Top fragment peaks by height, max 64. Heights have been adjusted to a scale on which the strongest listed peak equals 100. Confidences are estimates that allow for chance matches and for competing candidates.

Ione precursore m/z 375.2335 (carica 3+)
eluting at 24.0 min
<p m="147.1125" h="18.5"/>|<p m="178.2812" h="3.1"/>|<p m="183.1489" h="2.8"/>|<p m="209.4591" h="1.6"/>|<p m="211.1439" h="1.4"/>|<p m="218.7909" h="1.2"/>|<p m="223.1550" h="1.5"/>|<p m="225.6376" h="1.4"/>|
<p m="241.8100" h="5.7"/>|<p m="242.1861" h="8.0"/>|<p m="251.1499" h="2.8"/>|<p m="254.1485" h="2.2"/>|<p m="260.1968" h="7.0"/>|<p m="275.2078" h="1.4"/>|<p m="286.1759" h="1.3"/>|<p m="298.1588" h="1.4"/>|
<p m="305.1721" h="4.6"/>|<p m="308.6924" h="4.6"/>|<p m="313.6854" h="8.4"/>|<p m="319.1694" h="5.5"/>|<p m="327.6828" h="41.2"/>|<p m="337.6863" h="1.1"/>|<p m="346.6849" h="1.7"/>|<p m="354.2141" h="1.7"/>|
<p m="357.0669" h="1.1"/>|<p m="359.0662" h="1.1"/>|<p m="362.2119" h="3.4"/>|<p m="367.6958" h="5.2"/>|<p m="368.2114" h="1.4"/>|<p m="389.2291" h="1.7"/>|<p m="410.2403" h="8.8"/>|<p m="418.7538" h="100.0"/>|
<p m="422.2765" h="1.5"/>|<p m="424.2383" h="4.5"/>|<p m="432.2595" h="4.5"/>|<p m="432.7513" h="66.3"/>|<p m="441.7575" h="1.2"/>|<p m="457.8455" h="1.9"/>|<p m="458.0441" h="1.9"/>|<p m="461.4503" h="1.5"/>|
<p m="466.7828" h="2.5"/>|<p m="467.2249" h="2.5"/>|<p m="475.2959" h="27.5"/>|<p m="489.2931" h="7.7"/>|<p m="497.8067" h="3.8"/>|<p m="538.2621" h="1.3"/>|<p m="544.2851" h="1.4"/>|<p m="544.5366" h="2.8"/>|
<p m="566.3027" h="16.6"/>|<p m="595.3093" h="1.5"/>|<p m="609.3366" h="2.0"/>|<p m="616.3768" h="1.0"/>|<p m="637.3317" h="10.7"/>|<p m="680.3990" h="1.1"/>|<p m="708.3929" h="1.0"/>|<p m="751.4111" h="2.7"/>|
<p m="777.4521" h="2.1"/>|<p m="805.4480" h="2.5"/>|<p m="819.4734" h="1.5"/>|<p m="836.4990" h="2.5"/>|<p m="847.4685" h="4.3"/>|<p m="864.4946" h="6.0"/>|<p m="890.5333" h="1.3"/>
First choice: RHRGFPLIK - 0.99
Modified residues: none | Calculated monoisotopic mass: 1122.6774 Da | Precursor error: +1.1 ppm | Matched intensity: 46% | Cleavages seen: 6 of 8 | From protein: Centrosomal protein of 78 kDa (CEP78, Q5JTW2) | Protein positions: 400-408 | Species: Homo sapiens | Observed mass: 1122.679 Da | Order not fixed by the main ion series: R1-R3
Peaks accounted for:
<p m="147.1125" h="18.5"/> y1|<p m="178.2812" h="3.1"/> n/a|<p m="183.1489" h="2.8"/> internal PL-CO|<p m="209.4591" h="1.6"/> n/a|<p m="211.1439" h="1.4"/> internal PL|<p m="218.7909" h="1.2"/> n/a|<p m="223.1550" h="1.5"/> n/a|<p m="225.6376" h="1.4"/> b3^2+|
<p m="241.8100" h="5.7"/> n/a|<p m="242.1861" h="8.0"/> y2-H2O|<p m="251.1499" h="2.8"/> n/a|<p m="254.1485" h="2.2"/> b4^2+|<p m="260.1968" h="7.0"/> y2|<p m="275.2078" h="1.4"/> n/a|<p m="286.1759" h="1.3"/> n/a|<p m="298.1588" h="1.4"/> n/a|
<p m="305.1721" h="4.6"/> n/a|<p m="308.6924" h="4.6"/> n/a|<p m="313.6854" h="8.4"/> n/a|<p m="319.1694" h="5.5"/> b5-NH3^2+|<p m="327.6828" h="41.2"/> b5^2+|<p m="337.6863" h="1.1"/> n/a|<p m="346.6849" h="1.7"/> n/a|<p m="354.2141" h="1.7"/> n/a|
<p m="357.0669" h="1.1"/> n/a|<p m="359.0662" h="1.1"/> n/a|<p m="362.2119" h="3.4"/> n/a|<p m="367.6958" h="5.2"/> b6-NH3^2+|<p m="368.2114" h="1.4"/> n/a|<p m="389.2291" h="1.7"/> n/a|<p m="410.2403" h="8.8"/> n/a|<p m="418.7538" h="100.0"/> n/a|
<p m="422.2765" h="1.5"/> a3|<p m="424.2383" h="4.5"/> b7-NH3^2+|<p m="432.2595" h="4.5"/> b3-H2O|<p m="432.7513" h="66.3"/> b7^2+|<p m="441.7575" h="1.2"/> n/a|<p m="457.8455" h="1.9"/> n/a|<p m="458.0441" h="1.9"/> n/a|<p m="461.4503" h="1.5"/> n/a|
<p m="466.7828" h="2.5"/> n/a|<p m="467.2249" h="2.5"/> n/a|<p m="475.2959" h="27.5"/> n/a|<p m="489.2931" h="7.7"/> b8^2+|<p m="497.8067" h="3.8"/> n/a|<p m="538.2621" h="1.3"/> n/a|<p m="544.2851" h="1.4"/> n/a|<p m="544.5366" h="2.8"/> n/a|
<p m="566.3027" h="16.6"/> n/a|<p m="595.3093" h="1.5"/> n/a|<p m="609.3366" h="2.0"/> n/a|<p m="616.3768" h="1.0"/> n/a|<p m="637.3317" h="10.7"/> b5-NH3|<p m="680.3990" h="1.1"/> n/a|<p m="708.3929" h="1.0"/> n/a|<p m="751.4111" h="2.7"/> b6|
<p m="777.4521" h="2.1"/> n/a|<p m="805.4480" h="2.5"/> n/a|<p m="819.4734" h="1.5"/> n/a|<p m="836.4990" h="2.5"/> a7|<p m="847.4685" h="4.3"/> b7-NH3|<p m="864.4946" h="6.0"/> b7|<p m="890.5333" h="1.3"/> n/a

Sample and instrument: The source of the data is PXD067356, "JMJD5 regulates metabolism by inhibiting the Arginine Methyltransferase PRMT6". Organisms in this study: Homo sapiens and Mus musculus. The sample: genotype: JMJD5 wild type. Protease used: trypsin. The spectra come from Orbitrap Fusion Lumos, and fragmentation was by HCD.